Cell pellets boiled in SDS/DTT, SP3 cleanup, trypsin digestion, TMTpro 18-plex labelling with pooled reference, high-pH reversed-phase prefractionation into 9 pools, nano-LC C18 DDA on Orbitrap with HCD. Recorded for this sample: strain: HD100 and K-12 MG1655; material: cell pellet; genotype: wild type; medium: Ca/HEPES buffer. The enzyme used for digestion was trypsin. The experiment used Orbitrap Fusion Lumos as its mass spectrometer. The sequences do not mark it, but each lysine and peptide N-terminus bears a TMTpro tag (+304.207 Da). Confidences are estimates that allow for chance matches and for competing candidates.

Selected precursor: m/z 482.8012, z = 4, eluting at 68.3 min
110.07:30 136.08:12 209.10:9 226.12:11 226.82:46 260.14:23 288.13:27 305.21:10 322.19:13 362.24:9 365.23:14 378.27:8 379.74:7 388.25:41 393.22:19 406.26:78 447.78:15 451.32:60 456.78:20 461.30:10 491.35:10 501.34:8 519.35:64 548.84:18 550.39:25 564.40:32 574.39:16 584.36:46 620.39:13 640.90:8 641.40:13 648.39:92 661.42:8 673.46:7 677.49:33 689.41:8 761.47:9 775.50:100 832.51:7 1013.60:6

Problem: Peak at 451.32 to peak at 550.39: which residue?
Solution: Observed 99.07, residue mass 99.07, matched to valine (V).

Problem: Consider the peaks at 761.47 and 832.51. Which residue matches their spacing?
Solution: The gap amounts to 71.04; the matching residue is alanine (A) at residue mass 71.04.

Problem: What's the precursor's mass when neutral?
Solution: 1927.176 Da, found by subtracting 1.00728 from the m/z and multiplying the difference by 4.

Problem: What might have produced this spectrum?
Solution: TIEIALAHPQVK, 99%

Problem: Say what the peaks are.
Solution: 110.07 immonium H | 209.10 internal AH | 226.12 internal PQ | 305.21 intact tag | 322.19 internal LAH | 378.27 a1 | 379.74 y4-NH3++ | 388.25 y4++ | 393.22 internal ALAH | 406.26 b1 | 451.32 y1 | 456.78 y5++ | 491.35 a2 | 501.34 b2-H2O | 519.35 b2 | 548.84 y7++ | 550.39 y2 | 584.36 y8++ | 620.39 a3 | 640.90 y9++ | 648.39 b3 | 661.42 y3-NH3 | 761.47 b4 | 775.50 y4 | 832.51 b5